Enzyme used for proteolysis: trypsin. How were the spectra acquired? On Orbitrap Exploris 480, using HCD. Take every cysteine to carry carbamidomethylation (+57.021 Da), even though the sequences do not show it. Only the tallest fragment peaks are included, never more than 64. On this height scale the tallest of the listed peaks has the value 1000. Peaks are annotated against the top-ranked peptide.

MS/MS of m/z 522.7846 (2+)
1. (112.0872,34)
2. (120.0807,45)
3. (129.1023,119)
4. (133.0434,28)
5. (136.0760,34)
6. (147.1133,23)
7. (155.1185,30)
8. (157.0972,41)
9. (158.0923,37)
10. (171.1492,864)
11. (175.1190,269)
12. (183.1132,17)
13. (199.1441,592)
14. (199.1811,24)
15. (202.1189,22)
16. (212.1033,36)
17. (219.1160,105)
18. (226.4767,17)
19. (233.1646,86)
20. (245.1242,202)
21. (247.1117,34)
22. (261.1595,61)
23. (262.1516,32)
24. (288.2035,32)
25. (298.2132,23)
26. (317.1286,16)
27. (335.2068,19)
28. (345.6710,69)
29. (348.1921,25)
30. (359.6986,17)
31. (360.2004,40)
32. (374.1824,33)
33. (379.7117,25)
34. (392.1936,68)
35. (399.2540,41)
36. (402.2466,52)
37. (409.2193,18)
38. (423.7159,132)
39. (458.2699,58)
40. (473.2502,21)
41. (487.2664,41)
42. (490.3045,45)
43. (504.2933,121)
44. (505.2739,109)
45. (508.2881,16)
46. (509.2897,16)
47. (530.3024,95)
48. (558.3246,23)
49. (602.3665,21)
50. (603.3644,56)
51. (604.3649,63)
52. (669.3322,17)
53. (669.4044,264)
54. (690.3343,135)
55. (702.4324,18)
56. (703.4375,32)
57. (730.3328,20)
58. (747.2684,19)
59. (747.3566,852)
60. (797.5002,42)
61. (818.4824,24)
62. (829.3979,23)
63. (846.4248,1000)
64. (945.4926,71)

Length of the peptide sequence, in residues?
The peptide has 9 residues.

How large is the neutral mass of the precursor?
1043.555 Da, obtained as 2 × (m/z − 1.00728).

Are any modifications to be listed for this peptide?
No reportable modification.

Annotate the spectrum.
112.09 (imm(R-NH3)) | 129.10 (internal VG-CO) | 133.04 (imm(C(cam))) | 157.10 (internal VG) | 158.09 (y1-NH3) | 171.15 (a2) | 175.12 (y1) | 199.14 (b2) | 288.20 (y2) | 298.21 (b3) | 317.13 (internal VGC) | 345.67 (y5^2) | 374.18 (y6^2) | 402.25 (y3) | 423.72 (y7^2) | 473.25 (y8^2) | 530.30 (y4) | 690.33 (y5) | 730.33 (y6-NH3) | 747.36 (y6) | 829.40 (y7-NH3) | 846.42 (y7) | 945.49 (y8)

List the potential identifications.
VVVGCQNLR
Estimated probability: 99%